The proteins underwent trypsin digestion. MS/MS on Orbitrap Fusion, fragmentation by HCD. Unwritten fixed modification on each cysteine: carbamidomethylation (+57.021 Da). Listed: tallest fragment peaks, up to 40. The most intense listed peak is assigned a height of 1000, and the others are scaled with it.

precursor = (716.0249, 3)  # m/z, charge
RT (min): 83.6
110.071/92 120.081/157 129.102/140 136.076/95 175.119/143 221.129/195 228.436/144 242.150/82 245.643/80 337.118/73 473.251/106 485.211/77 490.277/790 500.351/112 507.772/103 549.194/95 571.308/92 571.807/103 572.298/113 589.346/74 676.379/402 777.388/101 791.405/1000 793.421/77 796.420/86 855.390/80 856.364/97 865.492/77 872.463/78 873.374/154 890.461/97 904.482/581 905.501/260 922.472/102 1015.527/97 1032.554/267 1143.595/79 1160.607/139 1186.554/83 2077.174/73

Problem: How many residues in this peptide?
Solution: Residue count: 20.

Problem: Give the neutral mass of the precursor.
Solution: 2145.053 Da, from (m/z − 1.00728) × 3.

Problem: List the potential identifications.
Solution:
  GDM(+15.99)QTGPGLLQQLDSVPAFR - 0.99

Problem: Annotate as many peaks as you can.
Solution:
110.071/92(none) 120.081/157(imm(F)) 129.102/140(none) 136.076/95(none) 175.119/143(y1) 221.129/195(none) 228.436/144(none) 242.150/82(LQ internal) 245.643/80(y4++) 337.118/73(none) 473.251/106(y4-NH3) 485.211/77(none) 490.277/790(y4) 500.351/112(none) 507.772/103(y9-H2O++) 549.194/95(b5) 571.308/92(none) 571.807/103(y10-H2O++) 572.298/113(y10-NH3++) 589.346/74(y5) 676.379/402(y6) 777.388/101(none) 791.405/1000(y7) 793.421/77(none) 796.420/86(none) 855.390/80(none) 856.364/97(none) 865.492/77(none) 872.463/78(none) 873.374/154(b9) 890.461/97(none) 904.482/581(y8) 905.501/260(none) 922.472/102(none) 1015.527/97(y9-NH3) 1032.554/267(y9) 1143.595/79(none) 1160.607/139(y10) 1186.554/83(none) 2077.174/73(none)

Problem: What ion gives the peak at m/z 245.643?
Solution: The peak at m/z 245.643 belongs to y4++, i.e. the last 4 residues (PAFR), charge 2+.

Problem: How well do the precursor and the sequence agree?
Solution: A theoretical m/z of 716.0248 puts the error at +0.2 ppm.